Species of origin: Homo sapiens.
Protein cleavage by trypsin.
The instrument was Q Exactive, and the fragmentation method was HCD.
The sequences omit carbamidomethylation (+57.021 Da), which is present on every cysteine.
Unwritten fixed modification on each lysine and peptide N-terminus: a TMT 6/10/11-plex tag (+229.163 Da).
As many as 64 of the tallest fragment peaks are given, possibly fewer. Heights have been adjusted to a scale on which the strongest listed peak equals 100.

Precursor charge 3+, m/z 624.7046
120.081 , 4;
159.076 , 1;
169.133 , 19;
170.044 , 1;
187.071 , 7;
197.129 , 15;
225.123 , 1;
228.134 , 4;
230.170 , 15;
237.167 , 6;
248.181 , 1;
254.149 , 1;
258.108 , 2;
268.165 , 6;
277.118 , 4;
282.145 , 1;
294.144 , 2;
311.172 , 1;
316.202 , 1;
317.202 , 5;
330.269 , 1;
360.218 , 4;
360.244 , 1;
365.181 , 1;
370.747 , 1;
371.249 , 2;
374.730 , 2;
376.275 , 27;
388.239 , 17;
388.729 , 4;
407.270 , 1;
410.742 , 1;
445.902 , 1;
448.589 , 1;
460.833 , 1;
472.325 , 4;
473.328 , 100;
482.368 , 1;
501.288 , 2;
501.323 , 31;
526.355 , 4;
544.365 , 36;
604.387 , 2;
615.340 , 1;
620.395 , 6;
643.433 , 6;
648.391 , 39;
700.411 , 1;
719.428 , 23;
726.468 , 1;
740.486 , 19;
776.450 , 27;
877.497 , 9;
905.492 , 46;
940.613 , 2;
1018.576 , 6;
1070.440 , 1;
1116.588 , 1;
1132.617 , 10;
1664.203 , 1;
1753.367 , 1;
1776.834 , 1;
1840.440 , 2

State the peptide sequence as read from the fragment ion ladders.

The precursor is at m/z 624.7046, its charge is 3+, and its neutral mass is 1871.092 Da.

Series: y; read from: C-terminus; start: water plus a proton (19.018):
y1 376.275: +357.257 = K(+229.16)
y2 473.328: +97.053 = P
y3 544.365: +71.037 = A
y4 643.433: +99.068 = V
y5 740.486: +97.053 = P
From the final y ion to the whole peptide (MH+): 1131.61 = residues not identified by this step

Reading the b ions from the N-terminus, with a proton (1.007) as the start:
b1 317.202: +316.195 = S with the terminal +229.16
b2 388.239: +71.037 = A
b3 501.323: +113.084 = L/I
b4 648.391: +147.068 = F
b5 719.428: +71.037 = A
b6 776.450: +57.022 = G
b7 905.492: +129.042 = E
b8 1018.576: +113.084 = L/I
b9 1132.617: +114.041 = N

SALFAGELNPVAPK is the matched peptide, and its calculated mass is 1871.092 Da. The ladders do not distinguish L from I.

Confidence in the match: very high
What each peak is: 376.275 is y1, 473.328 is y2, 237.167 is y2^2, 544.365 is y3, 643.433 is y4, 740.486 is y5, 370.747 is y5^2, 317.202 is b1, 388.239 is b2, 501.323 is b3, 648.391 is b4, 719.428 is b5, 776.450 is b6, 905.492 is b7, 1018.576 is b8, 1132.617 is b9, 526.355 is y3-H2O, 360.244 is a2, 620.395 is a4, 877.497 is a7, 159.076 is int. GE-CO, 169.133 is int. PV-CO, 187.071 is int. GE, 197.129 is int. PV, 228.134 is int. LN, 258.108 is int. AGE, 268.165 is int. PVA, 311.172 is int. NPV, 120.081 is Imm-F, 230.170 is intact tag